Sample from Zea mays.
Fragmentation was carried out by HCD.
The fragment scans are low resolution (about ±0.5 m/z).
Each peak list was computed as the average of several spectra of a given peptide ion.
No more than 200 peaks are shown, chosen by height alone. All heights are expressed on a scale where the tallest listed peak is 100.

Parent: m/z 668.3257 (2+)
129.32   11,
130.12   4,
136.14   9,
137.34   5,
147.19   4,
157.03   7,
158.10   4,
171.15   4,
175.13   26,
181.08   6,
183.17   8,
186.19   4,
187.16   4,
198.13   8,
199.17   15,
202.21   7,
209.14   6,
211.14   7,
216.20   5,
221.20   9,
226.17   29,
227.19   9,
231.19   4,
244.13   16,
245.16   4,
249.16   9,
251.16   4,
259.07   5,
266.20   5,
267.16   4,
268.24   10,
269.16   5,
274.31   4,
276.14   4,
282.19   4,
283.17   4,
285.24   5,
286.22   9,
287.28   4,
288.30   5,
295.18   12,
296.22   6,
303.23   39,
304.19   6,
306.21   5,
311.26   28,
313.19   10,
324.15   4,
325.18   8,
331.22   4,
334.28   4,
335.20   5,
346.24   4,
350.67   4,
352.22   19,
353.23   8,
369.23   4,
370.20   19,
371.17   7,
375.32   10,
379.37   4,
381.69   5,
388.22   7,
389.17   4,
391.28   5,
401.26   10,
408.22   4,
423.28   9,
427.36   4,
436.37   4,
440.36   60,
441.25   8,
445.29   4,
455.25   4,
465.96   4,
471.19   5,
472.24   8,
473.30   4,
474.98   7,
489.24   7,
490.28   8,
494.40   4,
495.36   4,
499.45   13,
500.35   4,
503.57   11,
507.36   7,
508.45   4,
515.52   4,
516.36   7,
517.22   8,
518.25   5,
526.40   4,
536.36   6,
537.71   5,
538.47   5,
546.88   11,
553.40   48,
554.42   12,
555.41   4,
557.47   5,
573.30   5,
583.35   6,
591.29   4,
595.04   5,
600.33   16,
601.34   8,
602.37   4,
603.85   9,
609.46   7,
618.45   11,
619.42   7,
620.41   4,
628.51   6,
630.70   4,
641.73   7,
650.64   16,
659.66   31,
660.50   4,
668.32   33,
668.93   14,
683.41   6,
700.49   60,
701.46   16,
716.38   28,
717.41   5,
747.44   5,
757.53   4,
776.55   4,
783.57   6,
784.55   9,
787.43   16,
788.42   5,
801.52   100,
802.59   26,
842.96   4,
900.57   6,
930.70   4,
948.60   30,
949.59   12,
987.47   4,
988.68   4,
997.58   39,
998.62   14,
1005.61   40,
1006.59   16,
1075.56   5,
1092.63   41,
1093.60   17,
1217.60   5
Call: ENSGFTFLHQR
ID confidence: 0.99
Modified residues: none
Molecular formula: C59H86N18O18
Order not fixed by the main ion series: H9-Q10
Assigned peaks:
  801.52 y6
  440.36 y3
  700.49 y5
  553.40 y4
  1092.63 y9
  1005.61 y8
  303.23 y2 or a3
  659.66 parent-H2O(2+)
  948.60 y7
  226.17 b2-H2O
  175.13 y1
  802.59 y6+i
  370.20 b4-H2O
  1093.60 y9+i
  244.13 b2
  1006.59 y8+i
  701.46 y5+i
  554.42 y4+i
  949.59 y7+i
  503.57 y8(2+)
  546.88 y9(2+)
  313.19 b3-H2O
  401.26 y6(2+)
  423.28 y3-NH3
  603.85 y10(2+)
  286.22 y2-NH3
  441.25 y3+i
  388.22 b4
  536.36 y4-NH3
  683.41 y5-NH3
  285.24 y2-H2O
  216.20 a2
  331.22 b3